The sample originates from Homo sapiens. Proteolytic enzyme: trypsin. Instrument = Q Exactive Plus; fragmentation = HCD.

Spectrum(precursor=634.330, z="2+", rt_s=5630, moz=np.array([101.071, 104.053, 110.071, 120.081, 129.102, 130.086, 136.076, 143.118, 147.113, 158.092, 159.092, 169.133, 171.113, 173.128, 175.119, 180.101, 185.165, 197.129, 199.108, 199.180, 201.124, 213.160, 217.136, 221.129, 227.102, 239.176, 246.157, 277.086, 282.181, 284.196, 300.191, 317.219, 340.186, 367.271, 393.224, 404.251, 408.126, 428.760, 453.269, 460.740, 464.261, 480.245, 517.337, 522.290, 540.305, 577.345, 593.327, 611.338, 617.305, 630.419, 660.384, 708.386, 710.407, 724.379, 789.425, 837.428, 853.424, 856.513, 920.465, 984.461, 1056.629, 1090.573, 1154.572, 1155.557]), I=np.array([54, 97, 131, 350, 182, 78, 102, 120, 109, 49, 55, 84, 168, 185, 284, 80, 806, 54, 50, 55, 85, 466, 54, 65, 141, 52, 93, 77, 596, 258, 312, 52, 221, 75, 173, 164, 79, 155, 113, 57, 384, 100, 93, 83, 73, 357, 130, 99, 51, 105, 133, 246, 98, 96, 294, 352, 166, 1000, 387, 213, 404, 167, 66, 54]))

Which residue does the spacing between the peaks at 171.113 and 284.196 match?
Subtraction gives 113.083, which matches the residue mass of leucine or isoleucine (L/I) (113.084).

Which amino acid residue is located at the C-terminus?
That is arginine (R).

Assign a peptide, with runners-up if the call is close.
LGLM(+15.99)EMIAFAR (prob. 0.90); else LGLMEM(+15.99)IAFAR (prob. 0.10)
The doubt is over which residue is modified.

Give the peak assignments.
175.12,y1
246.16,y2
393.22,y3
464.26,y4
577.35,y5
708.39,y6
837.43,y7
984.46,y8
1154.57,y10
171.11,b2
284.20,b3
158.09,y1-NH3
920.47,y8-CH4SO
1090.57,y10-CH4SO
143.12,a2
408.13,internal M(+15.99)EM
104.05,imm M
120.08,imm F
Likely co-fragmented peptide: LVSIPELLSAVK, charge 2, m/z 634.90; its peaks: y1 147.11, b2 213.16, b3 300.19, y3 317.22, y4 404.25, y5 517.34, y6 630.42, y8 856.51, y10 1056.63